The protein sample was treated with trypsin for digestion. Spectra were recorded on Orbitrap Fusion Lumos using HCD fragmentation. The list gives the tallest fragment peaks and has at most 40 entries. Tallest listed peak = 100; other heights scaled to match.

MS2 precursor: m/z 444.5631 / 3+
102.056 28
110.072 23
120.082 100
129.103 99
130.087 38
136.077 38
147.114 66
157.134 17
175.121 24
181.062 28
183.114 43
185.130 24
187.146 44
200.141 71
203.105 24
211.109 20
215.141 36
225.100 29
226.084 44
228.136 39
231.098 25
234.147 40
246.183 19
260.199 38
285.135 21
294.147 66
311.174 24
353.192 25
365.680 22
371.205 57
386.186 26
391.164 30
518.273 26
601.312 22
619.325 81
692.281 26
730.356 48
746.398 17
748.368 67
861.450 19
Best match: ENINLETFHSK 0.99
Modified residues: none; Precursor mass error: +11.8 ppm; Matched intensity: 68%; Cleavages seen: 7 of 10; Neutral mass: 1330.667 Da; Stretches of unproven order: E1-N4
Fragment assignments: 102.056 = a1+, 110.072 = Imm-H, 120.082 = Imm-F, 129.103 = y1-H2O+, 130.087 = y1-NH3+, 147.114 = y1+, 200.141 = int. NI-CO, 203.105 = int. ET-CO, 225.100 = int. HS, 226.084 = b2-H2O+, 228.136 = int. NI, 231.098 = int. ET, 234.147 = y2+, 285.135 = int. FH, 353.192 = y3-H2O+, 365.680 = y6-H2O++, 371.205 = y3+, 386.186 = int. TFH, 518.273 = y4+, 601.312 = y5-H2O+, 619.325 = y5+, 730.356 = y6-H2O+, 748.368 = y6+, 861.450 = y7+